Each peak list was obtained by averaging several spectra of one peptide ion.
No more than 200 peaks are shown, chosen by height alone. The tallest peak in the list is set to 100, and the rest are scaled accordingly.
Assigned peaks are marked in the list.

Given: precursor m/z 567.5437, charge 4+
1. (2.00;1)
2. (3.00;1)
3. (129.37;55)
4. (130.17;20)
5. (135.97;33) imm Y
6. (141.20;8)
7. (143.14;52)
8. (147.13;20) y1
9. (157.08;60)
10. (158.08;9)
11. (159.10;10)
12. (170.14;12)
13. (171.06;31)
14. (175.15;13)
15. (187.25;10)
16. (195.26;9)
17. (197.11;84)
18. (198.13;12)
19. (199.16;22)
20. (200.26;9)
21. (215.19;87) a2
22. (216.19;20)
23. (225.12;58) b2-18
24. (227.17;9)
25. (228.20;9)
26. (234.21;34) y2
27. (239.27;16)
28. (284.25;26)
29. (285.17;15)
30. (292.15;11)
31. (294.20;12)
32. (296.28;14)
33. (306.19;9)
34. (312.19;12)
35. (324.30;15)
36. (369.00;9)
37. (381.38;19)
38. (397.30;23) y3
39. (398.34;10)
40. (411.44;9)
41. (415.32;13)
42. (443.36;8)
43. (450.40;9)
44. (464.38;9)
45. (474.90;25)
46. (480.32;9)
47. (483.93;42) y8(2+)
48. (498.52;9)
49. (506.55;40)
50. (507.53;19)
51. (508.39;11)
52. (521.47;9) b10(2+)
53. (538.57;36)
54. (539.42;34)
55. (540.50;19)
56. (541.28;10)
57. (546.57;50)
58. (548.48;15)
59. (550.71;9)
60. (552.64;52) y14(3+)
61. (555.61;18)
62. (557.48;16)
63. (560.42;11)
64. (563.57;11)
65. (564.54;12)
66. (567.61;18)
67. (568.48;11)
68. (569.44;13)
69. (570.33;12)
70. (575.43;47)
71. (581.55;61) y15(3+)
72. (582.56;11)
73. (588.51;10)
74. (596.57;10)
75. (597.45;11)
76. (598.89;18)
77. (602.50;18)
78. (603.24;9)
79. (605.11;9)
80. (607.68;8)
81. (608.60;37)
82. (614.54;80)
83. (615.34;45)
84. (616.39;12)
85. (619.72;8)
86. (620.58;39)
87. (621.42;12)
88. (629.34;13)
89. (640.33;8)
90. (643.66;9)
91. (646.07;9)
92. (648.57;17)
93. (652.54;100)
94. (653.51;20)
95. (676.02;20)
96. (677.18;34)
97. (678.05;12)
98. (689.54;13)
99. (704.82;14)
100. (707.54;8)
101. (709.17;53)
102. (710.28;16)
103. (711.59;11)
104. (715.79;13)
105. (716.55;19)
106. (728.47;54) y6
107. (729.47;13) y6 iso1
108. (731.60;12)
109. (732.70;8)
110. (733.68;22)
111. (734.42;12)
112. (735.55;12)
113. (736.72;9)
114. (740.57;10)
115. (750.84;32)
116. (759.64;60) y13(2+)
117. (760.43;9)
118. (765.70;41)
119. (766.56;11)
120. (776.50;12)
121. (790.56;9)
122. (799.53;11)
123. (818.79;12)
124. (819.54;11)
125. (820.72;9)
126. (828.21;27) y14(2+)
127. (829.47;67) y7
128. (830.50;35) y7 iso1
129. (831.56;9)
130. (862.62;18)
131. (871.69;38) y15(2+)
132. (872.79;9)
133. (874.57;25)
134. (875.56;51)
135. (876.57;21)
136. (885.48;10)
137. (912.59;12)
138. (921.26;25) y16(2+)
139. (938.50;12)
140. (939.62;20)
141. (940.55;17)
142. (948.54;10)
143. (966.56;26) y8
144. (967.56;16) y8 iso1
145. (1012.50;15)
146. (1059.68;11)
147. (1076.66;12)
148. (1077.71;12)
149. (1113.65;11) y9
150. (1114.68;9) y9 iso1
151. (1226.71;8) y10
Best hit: EIAIVSHSGFLFHTLSMYSK (confidence 99%)
PTMs: none; Calculated mass: 2266.1456 Da; Matched intensity: 25%; Bonds covered: 12 of 19; Residues whose order the peaks leave open: E1-I4, S8-F10, L15-M17

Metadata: Sample: Zea mays. Spectra were acquired by HCD fragmentation. Fragment m/z values are accurate only to about 0.5.